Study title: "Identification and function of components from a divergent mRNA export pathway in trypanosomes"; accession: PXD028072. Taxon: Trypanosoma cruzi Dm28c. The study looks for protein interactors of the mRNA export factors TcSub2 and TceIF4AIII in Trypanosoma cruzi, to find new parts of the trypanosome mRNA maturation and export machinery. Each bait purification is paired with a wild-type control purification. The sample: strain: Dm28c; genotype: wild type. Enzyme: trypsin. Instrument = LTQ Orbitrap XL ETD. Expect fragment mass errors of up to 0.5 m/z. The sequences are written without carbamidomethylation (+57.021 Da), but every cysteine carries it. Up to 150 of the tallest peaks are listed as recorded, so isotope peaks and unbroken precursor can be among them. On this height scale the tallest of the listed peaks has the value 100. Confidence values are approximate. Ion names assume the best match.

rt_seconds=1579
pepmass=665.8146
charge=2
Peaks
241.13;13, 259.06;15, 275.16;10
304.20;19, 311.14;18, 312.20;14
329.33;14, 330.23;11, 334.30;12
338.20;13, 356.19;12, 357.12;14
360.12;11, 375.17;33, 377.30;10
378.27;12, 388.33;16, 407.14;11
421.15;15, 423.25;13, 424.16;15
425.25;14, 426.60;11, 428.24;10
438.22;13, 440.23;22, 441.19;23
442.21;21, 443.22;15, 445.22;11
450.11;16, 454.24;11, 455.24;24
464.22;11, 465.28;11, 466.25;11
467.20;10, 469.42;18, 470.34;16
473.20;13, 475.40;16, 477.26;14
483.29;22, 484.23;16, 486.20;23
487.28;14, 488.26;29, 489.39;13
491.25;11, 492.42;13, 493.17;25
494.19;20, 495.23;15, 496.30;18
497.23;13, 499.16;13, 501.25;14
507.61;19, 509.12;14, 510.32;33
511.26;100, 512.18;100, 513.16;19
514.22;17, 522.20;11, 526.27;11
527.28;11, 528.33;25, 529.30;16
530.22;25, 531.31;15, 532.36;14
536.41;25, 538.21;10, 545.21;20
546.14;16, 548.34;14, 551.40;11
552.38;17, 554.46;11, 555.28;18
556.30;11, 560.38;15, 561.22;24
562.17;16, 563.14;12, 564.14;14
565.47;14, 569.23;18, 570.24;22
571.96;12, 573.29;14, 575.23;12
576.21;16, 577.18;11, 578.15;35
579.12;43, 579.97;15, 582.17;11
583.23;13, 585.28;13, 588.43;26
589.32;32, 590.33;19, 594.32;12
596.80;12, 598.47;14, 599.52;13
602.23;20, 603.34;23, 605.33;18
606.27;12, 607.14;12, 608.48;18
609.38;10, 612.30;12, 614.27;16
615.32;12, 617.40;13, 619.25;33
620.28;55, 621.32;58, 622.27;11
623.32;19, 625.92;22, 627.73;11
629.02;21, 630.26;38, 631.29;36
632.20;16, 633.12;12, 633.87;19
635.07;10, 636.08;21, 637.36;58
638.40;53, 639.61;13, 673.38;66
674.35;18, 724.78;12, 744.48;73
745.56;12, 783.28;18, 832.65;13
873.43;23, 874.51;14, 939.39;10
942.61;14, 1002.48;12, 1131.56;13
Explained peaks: 304.20 = y2, 311.14 = b3-H2O, 375.17 = y3, 440.23 = b4-H2O, 441.19 = b4-NH3, 488.26 = y4, 489.39 = y4 iso1, 569.23 = b5-H2O, 570.24 = b5-NH3, 673.38 = y6, 674.35 = y6 iso1, 744.48 = y7, 745.56 = y7 iso1, 873.43 = y8, 874.51 = y8 iso1, 1002.48 = y9, 1131.56 = y10
Proposed sequence: QAEEEAGQLAER 99%
PTMs: none | Elemental formula: C53H87N17O23 | Monoisotopic mass: 1329.6161 Da | Precursor mass error: -1.1 ppm | Protein's organism: Trypanosoma cruzi | Measured neutral mass: 1329.615 Da | Residues the ladder does not order: Q1-A2, G7-Q8, E11-R12